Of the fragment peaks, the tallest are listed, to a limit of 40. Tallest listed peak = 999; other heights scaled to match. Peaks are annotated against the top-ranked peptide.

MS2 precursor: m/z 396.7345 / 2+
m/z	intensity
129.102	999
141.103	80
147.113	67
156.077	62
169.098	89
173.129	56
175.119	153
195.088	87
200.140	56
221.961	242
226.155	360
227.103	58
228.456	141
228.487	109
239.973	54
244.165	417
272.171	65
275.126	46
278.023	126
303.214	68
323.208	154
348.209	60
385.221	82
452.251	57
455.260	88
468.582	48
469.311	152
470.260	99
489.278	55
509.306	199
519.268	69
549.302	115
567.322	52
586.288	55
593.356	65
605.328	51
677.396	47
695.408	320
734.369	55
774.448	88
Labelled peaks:
- y1, 147.11
- y2, 244.17
- y4, 470.26
- y6, 695.41
- y6 2+, 348.21
- b2, 226.16
- b3, 323.21
- b4, 452.25
- b5, 549.30
- y1-H2O, 129.10
- y6-H2O, 677.40
Hits:
  PKPEPPK: moderate
Neutral mass: 791.454 Da

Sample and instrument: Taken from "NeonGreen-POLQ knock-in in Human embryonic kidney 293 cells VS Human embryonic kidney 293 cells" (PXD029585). Sample: Homo sapiens. Enzyme used for proteolysis: trypsin. The instrument in this experiment was Orbitrap Exploris 480; ions were fragmented by HCD.